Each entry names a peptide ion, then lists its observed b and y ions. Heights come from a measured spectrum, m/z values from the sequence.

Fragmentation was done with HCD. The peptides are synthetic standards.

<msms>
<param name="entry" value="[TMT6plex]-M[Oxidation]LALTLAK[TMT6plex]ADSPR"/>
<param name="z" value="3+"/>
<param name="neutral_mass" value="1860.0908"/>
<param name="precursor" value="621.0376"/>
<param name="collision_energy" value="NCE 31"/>
<mz_values>175.119 272.172 359.204 377.206 451.766 474.231 487.285 490.290 543.827 545.268 561.327 650.893 658.922 674.411 686.411 742.954 751.954 775.459 795.470 843.997 888.543 902.526 959.580 973.563 1086.647 1187.695 1300.779</mz_values>
<intensity_values>12.0 6.0 100.0 6.0 2.0 2.0 4.0 3.0 3.0 3.0 5.0 6.0 8.0 4.0 9.0 17.0 85.0 5.0 11.0 3.0 1.0 2.0 2.0 3.0 2.0 1.0 1.0</intensity_values>
<assignment>"y1" "y2" "y3" "b1" "y6++" "y4" "y7++" "b2" "y8++" "y5" "b3" "y10++" "b8++" "b4" "y11++" "y12++" "b10++" "b5" "b11++" "b12++" "b6" "y6" "b7" "y7" "y8" "y9" "y10"</assignment>
</msms>

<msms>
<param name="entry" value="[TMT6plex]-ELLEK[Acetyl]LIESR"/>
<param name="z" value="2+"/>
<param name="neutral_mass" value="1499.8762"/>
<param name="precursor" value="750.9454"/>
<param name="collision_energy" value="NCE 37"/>
<mz_values>175.119 262.151 359.213 391.194 442.768 472.297 504.278 585.381 617.362 714.424 787.467 884.529 916.510 997.613 1029.594 1110.697 1142.678</mz_values>
<intensity_values>33.0 100.0 56.0 8.0 8.0 24.0 5.0 13.0 4.0 13.0 7.0 15.0 4.0 7.0 4.0 2.0 3.0</intensity_values>
<assignment>"y1" "y2" "b1" "y3" "b5++" "b2" "y4" "b3" "y5" "b4" "y6" "b5" "y7" "b6" "y8" "b7" "y9"</assignment>
</msms>

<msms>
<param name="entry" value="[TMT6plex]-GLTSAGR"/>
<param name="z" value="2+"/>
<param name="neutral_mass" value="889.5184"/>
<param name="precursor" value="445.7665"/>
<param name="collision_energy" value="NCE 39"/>
<mz_values>175.119 232.140 287.192 303.178 390.210 400.276 491.257 501.323 588.355 659.393</mz_values>
<intensity_values>100.0 5.0 11.0 9.0 8.0 10.0 8.0 11.0 22.0 13.0</intensity_values>
<assignment>"y1" "y2" "b1" "y3" "y4" "b2" "y5" "b3" "b4" "b5"</assignment>
</msms>

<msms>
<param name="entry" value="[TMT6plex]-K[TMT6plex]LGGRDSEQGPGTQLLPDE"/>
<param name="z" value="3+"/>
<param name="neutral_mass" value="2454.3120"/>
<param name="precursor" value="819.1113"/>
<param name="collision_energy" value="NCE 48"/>
<mz_values>148.060 263.087 294.218 350.760 360.140 379.270 407.781 473.224 485.832 543.345 586.861 587.428 651.383 700.512 715.412 743.923 757.534 792.449 814.555 820.960 871.484 935.513 1085.683 1301.758 1486.838</mz_values>
<intensity_values>18.0 81.0 12.0 8.0 100.0 5.0 4.0 4.0 12.0 33.0 8.0 49.0 36.0 9.0 21.0 34.0 5.0 6.0 5.0 16.0 12.0 8.0 3.0 5.0 3.0</intensity_values>
<assignment>"y1" "y2" "b1++" "b2++" "y3" "b3++" "b4++" "y4" "b5++" "b6++" "b7++" "b1" "b8++" "b2" "b9++" "b10++" "b3" "b11++" "b4" "b12++" "b13++" "b14++" "b6" "b8" "b10"</assignment>
</msms>

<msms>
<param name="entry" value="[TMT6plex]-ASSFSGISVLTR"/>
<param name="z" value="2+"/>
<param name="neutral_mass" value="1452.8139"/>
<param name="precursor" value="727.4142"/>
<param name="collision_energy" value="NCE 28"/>
<mz_values>175.119 276.167 301.207 388.239 389.251 475.271 575.351 622.340 709.372 745.457 832.489 879.477 1066.589 1153.621 1178.662</mz_values>
<intensity_values>98.0 10.0 100.0 39.0 19.0 41.0 21.0 33.0 40.0 29.0 37.0 44.0 42.0 71.0 32.0</intensity_values>
<assignment>"y1" "y2" "b1" "b2" "y3" "b3" "y5" "b4" "b5" "y7" "y8" "b7" "y10" "y11" "b10"</assignment>
</msms>

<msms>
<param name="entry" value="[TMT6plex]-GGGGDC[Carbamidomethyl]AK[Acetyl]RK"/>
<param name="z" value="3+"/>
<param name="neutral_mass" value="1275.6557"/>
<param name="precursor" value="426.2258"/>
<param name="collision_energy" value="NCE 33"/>
<mz_values>147.113 237.163 272.682 303.214 352.697 401.235 458.256 473.319 544.357 565.782 573.283 704.387 733.314</mz_values>
<intensity_values>19.0 5.0 12.0 13.0 75.0 23.0 51.0 29.0 39.0 11.0 100.0 20.0 11.0</intensity_values>
<assignment>"y1" "y3++" "y4++" "y2" "y5++" "b3" "b4" "y3" "y4" "b9++" "b5" "y5" "b6"</assignment>
</msms>

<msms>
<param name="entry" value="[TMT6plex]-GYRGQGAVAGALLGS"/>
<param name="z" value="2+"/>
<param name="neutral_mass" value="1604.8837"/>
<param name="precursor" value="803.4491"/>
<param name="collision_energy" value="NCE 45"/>
<mz_values>106.050 163.071 276.155 287.192 450.255 460.251 509.785 545.304 573.815 606.356 609.333 663.378 665.875 791.436 848.458 919.495 1018.563 1089.600 1146.622 1217.659</mz_values>
<intensity_values>3.0 4.0 2.0 3.0 5.0 26.0 32.0 38.0 100.0 5.0 20.0 4.0 2.0 2.0 3.0 8.0 4.0 2.0 11.0 5.0</intensity_values>
<assignment>"y1" "y2" "y3" "b1" "b2" "b7++" "b8++" "b9++" "b10++" "b3" "b11++" "b4" "b12++" "b5" "b6" "b7" "b8" "b9" "b10" "b11"</assignment>
</msms>

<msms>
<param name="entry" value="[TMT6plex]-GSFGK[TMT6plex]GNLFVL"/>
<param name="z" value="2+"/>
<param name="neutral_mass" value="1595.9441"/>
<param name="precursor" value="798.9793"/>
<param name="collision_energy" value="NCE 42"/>
<mz_values>132.102 231.170 287.192 374.224 468.289 496.800 521.292 553.822 578.314 610.364 683.898 733.432 1076.667 1106.636 1310.767</mz_values>
<intensity_values>1.0 9.0 13.0 15.0 7.0 8.0 9.0 100.0 6.0 42.0 23.0 4.0 1.0 4.0 2.0</intensity_values>
<assignment>"y1" "y2" "b1" "b2" "b5++" "b6++" "b3" "b7++" "b4" "b8++" "b9++" "b10++" "y8" "b7" "y10"</assignment>
</msms>

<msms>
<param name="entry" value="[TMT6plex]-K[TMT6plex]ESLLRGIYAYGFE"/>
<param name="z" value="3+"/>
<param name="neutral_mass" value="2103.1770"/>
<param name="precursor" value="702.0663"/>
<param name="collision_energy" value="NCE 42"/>
<mz_values>148.060 294.218 295.129 358.739 402.255 458.797 515.339 587.428 593.390 621.900 678.442 716.471 759.974 795.493 803.503 877.024 905.535 916.587 1029.671</mz_values>
<intensity_values>100.0 9.1 62.1 19.7 15.1 25.8 24.2 21.2 27.3 24.2 34.8 12.1 87.9 84.9 6.1 22.7 28.8 9.1 7.6</intensity_values>
<assignment>"y1" "b1++" "y2" "b2++" "b3++" "b4++" "b5++" "b1" "b6++" "b7++" "b8++" "b2" "b9++" "b10++" "b3" "b11++" "b12++" "b4" "b5"</assignment>
</msms>